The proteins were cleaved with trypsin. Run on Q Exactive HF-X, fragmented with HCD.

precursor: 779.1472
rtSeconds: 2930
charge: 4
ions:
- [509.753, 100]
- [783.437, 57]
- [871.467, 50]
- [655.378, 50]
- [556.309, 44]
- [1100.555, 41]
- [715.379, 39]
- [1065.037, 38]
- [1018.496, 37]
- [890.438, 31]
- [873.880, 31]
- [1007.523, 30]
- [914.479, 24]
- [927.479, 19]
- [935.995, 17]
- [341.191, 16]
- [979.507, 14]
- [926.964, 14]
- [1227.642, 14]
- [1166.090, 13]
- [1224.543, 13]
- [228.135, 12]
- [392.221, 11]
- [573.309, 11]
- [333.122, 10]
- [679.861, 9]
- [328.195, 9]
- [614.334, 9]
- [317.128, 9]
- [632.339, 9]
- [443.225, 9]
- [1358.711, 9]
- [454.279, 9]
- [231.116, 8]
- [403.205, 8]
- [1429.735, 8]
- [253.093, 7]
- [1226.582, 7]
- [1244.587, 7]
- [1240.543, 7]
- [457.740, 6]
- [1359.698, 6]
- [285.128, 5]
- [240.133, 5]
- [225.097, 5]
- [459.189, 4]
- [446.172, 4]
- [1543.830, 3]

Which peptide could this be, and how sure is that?
KENALVQMADGSQAQLAMSHLNGHKLHGK
Est. probability: 0.99
Runners-up: nothing close

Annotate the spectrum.
* 225.097 = int SH
* 228.135 = int VQ
* 240.133 = b2-H2O
* 328.195 = b6^2
* 341.191 = y3
* 392.221 = b7^2
* 443.225 = b4
* 446.172 = int QMAD
* 454.279 = y4
* 457.740 = b8^2
* 556.309 = b5
* 614.334 = y11^2
* 655.378 = b6
* 679.861 = y12^2
* 715.379 = y13^2
* 783.437 = b7
* 871.467 = y16^2
* 914.479 = b8
* 1007.523 = y19^2
* 1065.037 = y20^2
* 1100.555 = b10
* 1166.090 = y22^2
* 1226.582 = b12-H2O
* 1244.587 = b12
* 1358.711 = y12
* 1429.735 = y13

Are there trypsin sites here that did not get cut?
The count is 2, after K1 and K25.

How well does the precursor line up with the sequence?
Theory gives m/z 779.1487; the error is then -2.0 ppm.

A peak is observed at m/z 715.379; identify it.
The signal at m/z 715.379 is annotated y13^2: the last 13 residues (AMSHLNGHKLHGK), charge 2+.

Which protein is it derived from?
Polypyrimidine tract-binding protein 1 (Ptbp1, P17225), residues 398 to 426.